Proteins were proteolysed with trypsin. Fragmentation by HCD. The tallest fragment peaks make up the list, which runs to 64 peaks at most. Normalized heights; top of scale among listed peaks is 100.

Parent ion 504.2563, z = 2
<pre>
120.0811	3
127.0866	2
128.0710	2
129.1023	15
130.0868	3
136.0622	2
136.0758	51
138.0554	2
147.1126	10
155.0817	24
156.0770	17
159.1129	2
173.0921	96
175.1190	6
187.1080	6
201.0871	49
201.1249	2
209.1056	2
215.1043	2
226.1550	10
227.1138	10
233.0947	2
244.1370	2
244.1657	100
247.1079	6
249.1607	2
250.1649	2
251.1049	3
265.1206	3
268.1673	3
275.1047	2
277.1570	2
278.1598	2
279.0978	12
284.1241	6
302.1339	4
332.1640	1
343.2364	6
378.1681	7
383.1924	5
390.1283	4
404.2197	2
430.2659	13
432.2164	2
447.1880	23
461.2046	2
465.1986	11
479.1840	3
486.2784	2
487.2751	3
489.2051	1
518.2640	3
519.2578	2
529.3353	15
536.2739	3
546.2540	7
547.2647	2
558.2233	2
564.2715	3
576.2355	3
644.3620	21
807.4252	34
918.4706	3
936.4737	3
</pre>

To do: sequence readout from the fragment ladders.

The neutral mass calculated from the precursor m/z 504.2563 and charge 2+ is 1006.498 Da.

y series, C-terminal end first, starting from the mass of water plus a proton (19.018):
y1 147.1126: +128.0948 = K
y2 244.1657: +97.0531 = P
y3 343.2364: +99.0707 = V
y4 430.2659: +87.0295 = S
y5 529.3353: +99.0694 = V
y6 644.3620: +115.0267 = D
y7 807.4252: +163.0632 = Y
y8 936.4737: +129.0485 = E
Remainder from the last y ion to MH+: 71.03 = A

The sequence assigned to this spectrum is AEYDVSVPK, and its computed mass is 1006.497 Da.

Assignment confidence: 99%
Explained peaks:
| m/z | ion |
|---|---|
| 129.1023 | y1-H2O |
| 130.0868 | y1-NH3 |
| 136.0758 | imm. Y |
| 147.1126 | y1 |
| 159.1129 | int(VS-CO) |
| 173.0921 | a2 |
| 187.1080 | int(VS) |
| 201.0871 | b2 |
| 215.1043 | int(DV) |
| 226.1550 | y2-H2O |
| 244.1657 | y2 |
| 251.1049 | int(YD-CO) |
| 279.0978 | int(YD) |
| 284.1241 | int(DVS-H2O) |
| 302.1339 | int(DVS) |
| 343.2364 | y3 |
| 378.1681 | int(YDV) |
| 404.2197 | y7(2+) |
| 430.2659 | y4 |
| 465.1986 | int(YDVS) |
| 529.3353 | y5 |
| 644.3620 | y6 |
| 807.4252 | y7 |
| 936.4737 | y8 |